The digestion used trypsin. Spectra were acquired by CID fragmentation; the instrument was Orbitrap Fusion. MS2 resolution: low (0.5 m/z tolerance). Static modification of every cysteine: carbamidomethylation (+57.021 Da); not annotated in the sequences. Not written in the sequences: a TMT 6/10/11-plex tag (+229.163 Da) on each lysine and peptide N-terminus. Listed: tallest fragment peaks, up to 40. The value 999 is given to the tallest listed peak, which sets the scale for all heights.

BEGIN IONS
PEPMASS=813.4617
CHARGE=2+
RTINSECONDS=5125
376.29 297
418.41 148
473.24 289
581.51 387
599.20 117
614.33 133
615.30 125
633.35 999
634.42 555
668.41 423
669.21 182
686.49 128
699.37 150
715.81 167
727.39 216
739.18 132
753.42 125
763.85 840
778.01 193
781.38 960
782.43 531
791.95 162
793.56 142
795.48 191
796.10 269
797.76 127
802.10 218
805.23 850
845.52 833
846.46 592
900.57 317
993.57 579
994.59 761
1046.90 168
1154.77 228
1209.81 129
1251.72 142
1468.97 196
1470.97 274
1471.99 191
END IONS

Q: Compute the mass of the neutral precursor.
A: The neutral mass is 1624.909 Da, from (m/z − 1.00728) × 2.

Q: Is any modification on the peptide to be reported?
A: The answer is no.

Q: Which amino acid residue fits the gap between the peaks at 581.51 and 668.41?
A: The spacing of 86.90 matches serine (S), whose residue mass is 87.03.

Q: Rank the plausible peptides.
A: STYSLPDGTVK, 99%

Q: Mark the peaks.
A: y1 376.29, y4 633.35, y6 845.52, b2 418.41, b3 581.51, b4 668.41, b5 781.38, b7 993.57, a5 753.42, b4 isotope 669.21, b5 isotope 782.43